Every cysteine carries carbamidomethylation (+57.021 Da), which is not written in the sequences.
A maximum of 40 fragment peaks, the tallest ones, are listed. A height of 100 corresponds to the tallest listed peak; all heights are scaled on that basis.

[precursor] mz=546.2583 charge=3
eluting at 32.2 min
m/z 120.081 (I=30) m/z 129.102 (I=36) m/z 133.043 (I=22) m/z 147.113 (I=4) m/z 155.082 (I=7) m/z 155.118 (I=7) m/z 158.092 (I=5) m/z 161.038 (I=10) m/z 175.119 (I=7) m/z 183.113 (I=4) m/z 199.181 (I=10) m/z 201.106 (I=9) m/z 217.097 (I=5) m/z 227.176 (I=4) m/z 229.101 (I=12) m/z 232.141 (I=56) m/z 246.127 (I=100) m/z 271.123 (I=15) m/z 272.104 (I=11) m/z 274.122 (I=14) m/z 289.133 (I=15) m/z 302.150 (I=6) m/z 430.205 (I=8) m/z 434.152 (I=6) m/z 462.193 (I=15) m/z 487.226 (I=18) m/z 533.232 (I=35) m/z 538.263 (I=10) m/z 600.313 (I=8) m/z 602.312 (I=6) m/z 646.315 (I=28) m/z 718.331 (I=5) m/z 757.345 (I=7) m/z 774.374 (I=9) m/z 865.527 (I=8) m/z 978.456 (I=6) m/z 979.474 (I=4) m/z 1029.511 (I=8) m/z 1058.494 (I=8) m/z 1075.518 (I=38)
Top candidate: CICKPGFQLAS[+27.9949]DGR
Confidence: good, 90%
Mods: formylation on S11
Molecular formula: C68H109N21O22S2
Explained intensity: 72%
Cleavages seen: 10 of 13
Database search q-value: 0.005
Neutral mass: 1635.753 Da
Order taken from the database: C1-I2, G6-F7, S11-D12
Peak labels: 175.12 y1; 232.14 y2; 462.19 y4; 533.23 y5; 646.32 y6; 774.37 y7; 978.46 y9; 1075.52 y10; 538.26 y10^2; 602.31 y11^2; 274.12 b2; 434.15 b3; 158.09 y1-17; 757.35 y7-17; 1058.49 y10-17; 487.23 b8-18^2; 133.04 a1; 246.13 a2; 155.08 int. PG; 289.13 int. CK; 302.15 int. PGF; 120.08 imm(F)

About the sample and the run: organism=Sus scrofa domesticus. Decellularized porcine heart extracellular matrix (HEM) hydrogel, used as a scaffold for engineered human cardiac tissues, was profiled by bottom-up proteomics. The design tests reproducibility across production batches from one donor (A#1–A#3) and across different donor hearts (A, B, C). Porcine hearts decellularized and processed to ECM hydrogel; bottom-up proteomics digestion; LC-MS/MS on Q Exactive HF. Enzymatic digestion was performed using trypsin. Fragmentation: HCD; instrument: Q Exactive HF.